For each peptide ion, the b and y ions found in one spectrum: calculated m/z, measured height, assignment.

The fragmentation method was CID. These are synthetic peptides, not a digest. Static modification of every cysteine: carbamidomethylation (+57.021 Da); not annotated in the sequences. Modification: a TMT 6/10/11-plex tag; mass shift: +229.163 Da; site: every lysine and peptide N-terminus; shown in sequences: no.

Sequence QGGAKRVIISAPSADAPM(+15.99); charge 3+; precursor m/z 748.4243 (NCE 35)
263.106; 15% y2
334.143; 3% y3
634.914; 1% b8^2
691.456; 4% b9^2
704.292; 2% y7
734.972; 2% b10^2
770.490; 11% b11^2
862.361; 3% y9
898.051; 5% b14^2
955.565; 45% b15^2
991.083; 100% b16^2

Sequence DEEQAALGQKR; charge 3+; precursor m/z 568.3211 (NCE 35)
175.119; 13% y1
266.692; 3% y2^2
330.721; 3% y3^2
345.197; 28% b1
359.232; 8% y4^2
415.774; 10% y5^2
451.293; 10% y6^2
474.240; 31% b2
486.811; 13% y7^2
532.377; 5% y2
550.841; 79% y8^2
603.282; 41% b3
615.362; 36% y9^2
660.435; 3% y3
679.883; 79% y10^2
717.457; 23% y4
731.341; 38% b4
764.922; 100% b10^2
802.378; 36% b5
830.541; 10% y5
873.415; 54% b6
901.578; 5% y6
972.615; 3% y7
986.499; 15% b7
1043.521; 5% b8
1171.579; 3% b9

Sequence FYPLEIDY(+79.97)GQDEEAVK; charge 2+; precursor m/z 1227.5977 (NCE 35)
376.276; 23% y1
377.239; 19% b1
475.344; 10% y2
540.302; 64% b2
546.381; 19% y3
637.355; 4% b3
674.305; 1% y9^2
675.424; 13% y4
731.819; 3% y10^2
750.439; 22% b4
788.361; 2% y11^2
804.466; 52% y5
852.882; 6% y12^2
879.481; 58% b5
909.424; 1% y13^2
919.493; 13% y6
957.950; 4% y14^2
992.565; 39% b6
1047.552; 6% y7
1104.573; 24% y8
1107.592; 100% b7
1347.603; 67% y9
1350.622; 15% b8
1407.644; 5% b9
1462.630; 37% y10
1535.702; 7% b10
1575.714; 24% y11
1650.729; 35% b11
1704.757; 5% y12
1779.772; 7% b12
1817.841; 13% y13
1908.814; 12% b13
1914.894; 56% y14
1979.851; 9% b14

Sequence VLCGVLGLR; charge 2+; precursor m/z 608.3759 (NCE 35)
175.119; 10% y1
229.658; 2% y4^2
329.239; 60% b1
345.224; 9% y3
387.718; 2% y7^2
442.323; 37% b2
444.260; 1% y8^2
458.309; 11% y4
557.377; 4% y5
602.353; 13% b3
614.398; 18% y6
659.375; 16% b4
758.443; 62% b5
774.429; 46% y7
871.527; 52% b6
887.513; 100% y8
928.549; 45% b7
1041.633; 34% b8

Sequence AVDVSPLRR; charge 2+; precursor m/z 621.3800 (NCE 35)
175.119; 5% y1
301.207; 5% b1
331.220; 1% y2
364.232; 2% y6^2
400.276; 5% b2
444.304; 1% y3
471.280; 1% y8^2
515.303; 100% b3
534.324; 13% b8^2
541.357; 4% y4
614.371; 7% b4
628.389; 3% y5
701.403; 7% b5
727.457; 62% y6
842.484; 5% y7
911.540; 4% b7
941.553; 3% y8
1067.641; 79% b8

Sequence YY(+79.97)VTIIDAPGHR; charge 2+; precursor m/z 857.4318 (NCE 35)
312.178; 1% y2
393.234; 5% b1
466.252; 8% y4
490.270; 1% y9^2
537.289; 97% y5
636.263; 5% b2
652.316; 10% y6
735.332; 8% b3
765.400; 13% y7
770.376; 2% b11^2
836.379; 8% b4
878.484; 3% y8
949.463; 9% b5
979.532; 7% y9
1062.547; 11% b6
1078.600; 4% y10
1177.574; 100% b7
1248.611; 10% b8
1321.630; 3% y11
1539.745; 6% b11

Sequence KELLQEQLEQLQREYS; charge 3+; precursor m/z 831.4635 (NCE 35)
269.113; 2% y2
294.218; 2% b1^2
358.739; 21% b2^2
415.281; 19% b3^2
471.823; 21% b4^2
526.754; 2% y8^2
535.852; 30% b5^2
554.257; 18% y4
583.296; 4% y9^2
587.428; 11% b1
600.374; 49% b6^2
647.325; 4% y10^2
664.403; 100% b7^2
682.315; 21% y5
711.847; 11% y11^2
716.471; 14% b2
720.945; 65% b8^2
775.876; 12% y12^2
785.466; 74% b9^2
795.400; 32% y6
849.496; 49% b10^2
888.960; 5% y14^2
906.038; 44% b11^2
923.458; 26% y7
942.639; 16% b4
953.481; 2% y15^2
970.067; 30% b12^2
1048.117; 18% b13^2
1052.501; 32% y8
1070.697; 11% b5
1112.639; 56% b14^2
1165.585; 21% y9
1194.170; 7% b15^2
1199.740; 7% b6
1293.643; 12% y10
1327.799; 4% b7
1422.686; 7% y11
1550.745; 2% y12
1569.925; 2% b9
1663.829; 2% y13

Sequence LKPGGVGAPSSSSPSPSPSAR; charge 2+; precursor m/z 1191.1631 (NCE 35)
343.254; 2% b1
430.241; 3% y4
614.326; 6% y6
700.512; 58% b2
701.358; 9% y7
792.461; 1% b13^2
797.565; 1% b3
798.410; 13% y8
854.586; 3% b4
884.504; 2% b15^2
885.442; 7% y9
911.608; 6% b5
972.474; 4% y10
976.546; 3% b17^2
1010.676; 13% b6
1020.040; 22% y20^2
1025.073; 1% b18^2
1059.506; 5% y11
1067.698; 10% b7
1068.589; 4% b19^2
1104.107; 5% b20^2
1138.735; 23% b8
1146.539; 6% y12
1243.591; 27% y13
1314.628; 4% y14
1322.820; 4% b10
1371.650; 20% y15
1409.852; 3% b11
1470.718; 4% y16
1496.884; 5% b12
1527.740; 6% y17
1583.916; 10% b13
1584.761; 9% y18
1681.814; 100% y19
1768.000; 5% b15
1952.085; 2% b17

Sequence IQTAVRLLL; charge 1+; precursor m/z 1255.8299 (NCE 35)
471.313; 23% b2
514.371; 5% y4
572.361; 29% b3
613.440; 6% y5
643.398; 62% b4
684.477; 12% y6
742.466; 70% b5
785.524; 17% y7
898.567; 92% b6
913.583; 8% y8
1011.651; 39% b7
1124.735; 100% b8

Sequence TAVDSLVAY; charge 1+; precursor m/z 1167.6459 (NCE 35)
402.255; 4% b2
501.323; 6% b3
616.350; 43% b4
703.382; 20% b5
816.466; 54% b6
915.535; 100% b7
986.572; 79% b8